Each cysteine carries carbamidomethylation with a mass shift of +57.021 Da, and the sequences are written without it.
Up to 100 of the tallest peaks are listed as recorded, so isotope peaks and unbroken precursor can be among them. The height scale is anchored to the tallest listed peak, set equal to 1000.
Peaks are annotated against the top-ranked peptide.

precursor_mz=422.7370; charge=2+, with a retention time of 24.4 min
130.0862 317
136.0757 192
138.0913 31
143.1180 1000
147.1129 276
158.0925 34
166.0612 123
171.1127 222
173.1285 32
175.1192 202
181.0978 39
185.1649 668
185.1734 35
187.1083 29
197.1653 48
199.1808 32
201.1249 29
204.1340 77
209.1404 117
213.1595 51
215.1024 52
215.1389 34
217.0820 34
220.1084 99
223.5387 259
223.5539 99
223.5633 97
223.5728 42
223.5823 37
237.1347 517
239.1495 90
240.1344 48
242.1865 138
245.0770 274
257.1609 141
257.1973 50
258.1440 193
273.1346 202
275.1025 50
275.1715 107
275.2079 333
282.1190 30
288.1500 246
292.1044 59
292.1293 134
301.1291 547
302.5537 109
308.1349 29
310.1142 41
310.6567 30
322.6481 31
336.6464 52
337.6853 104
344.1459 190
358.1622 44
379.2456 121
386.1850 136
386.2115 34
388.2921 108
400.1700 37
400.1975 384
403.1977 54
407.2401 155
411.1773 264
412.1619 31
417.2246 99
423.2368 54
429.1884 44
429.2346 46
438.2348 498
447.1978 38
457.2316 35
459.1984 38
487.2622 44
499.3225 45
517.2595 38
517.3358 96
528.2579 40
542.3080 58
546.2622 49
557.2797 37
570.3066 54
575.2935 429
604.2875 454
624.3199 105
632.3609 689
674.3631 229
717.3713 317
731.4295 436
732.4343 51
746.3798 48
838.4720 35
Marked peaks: 130.09 [y1-NH3], 136.08 [immonium Y], 143.12 [a2], 147.11 [y1], 171.11 [b2], 242.19 [a3], 257.16 [y2-H2O], 258.14 [y2-NH3], 275.17 [y2], 288.15 [y4++], 337.69 [y5++], 379.25 [a4], 400.20 [int. VHY], 407.24 [b4], 429.19 [int. HYQ], 438.23 [y3], 528.26 [int. VHYQ], 542.31 [a5], 557.28 [y4-H2O], 570.31 [b5], 575.29 [y4], 674.36 [y5]
Match: GLVHYQK
How sure: 0.98
Other possibilities: n/a
Molecular formula: C39H61N11O10
Theoretical neutral mass: 843.4603 Da
Precursor mass error: -1.0 ppm
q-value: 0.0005

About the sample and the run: The material is from Cajanus cajan. The sample: material: leaf. Proteolysis was carried out with trypsin. The instrument used was Q Exactive HF.